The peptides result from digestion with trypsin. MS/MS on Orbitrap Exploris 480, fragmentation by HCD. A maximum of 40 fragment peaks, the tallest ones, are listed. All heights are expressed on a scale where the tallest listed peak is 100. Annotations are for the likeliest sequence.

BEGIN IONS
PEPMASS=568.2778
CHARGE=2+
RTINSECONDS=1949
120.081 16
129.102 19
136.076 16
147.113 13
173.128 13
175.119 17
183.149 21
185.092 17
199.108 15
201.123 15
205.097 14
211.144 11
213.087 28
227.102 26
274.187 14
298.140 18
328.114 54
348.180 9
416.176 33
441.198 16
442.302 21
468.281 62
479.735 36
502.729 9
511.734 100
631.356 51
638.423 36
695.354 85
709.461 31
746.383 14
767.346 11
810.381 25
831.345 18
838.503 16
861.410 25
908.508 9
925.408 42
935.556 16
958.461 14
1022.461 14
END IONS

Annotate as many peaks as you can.
m/z 175.12: y1
m/z 695.35: y5
m/z 348.18: y5(2+)
m/z 810.38: y6
m/z 925.41: y7
m/z 1022.46: y8
m/z 511.73: y8(2+)
m/z 211.14: b2
m/z 441.20: b4
m/z 631.36: y5-CH4SO
m/z 746.38: y6-CH4SO
m/z 861.41: y7-CH4SO
m/z 958.46: y8-CH4SO
m/z 479.74: y8-CH4SO(2+)
m/z 502.73: y8-H2O(2+)
m/z 183.15: a2
m/z 328.11: internal PDD
m/z 136.08: Imm-Y

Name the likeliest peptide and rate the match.
LPDDPYLM[Oxidation]R
Match confidence: 99%

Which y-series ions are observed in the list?
y1, y5, y6, y7 and y8.

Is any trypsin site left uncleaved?
No, none.

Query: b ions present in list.
b2 and b4.

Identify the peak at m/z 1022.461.
The peak at m/z 1022.461 belongs to y8, i.e. the last 8 residues (PDDPYLMR), charge 1+.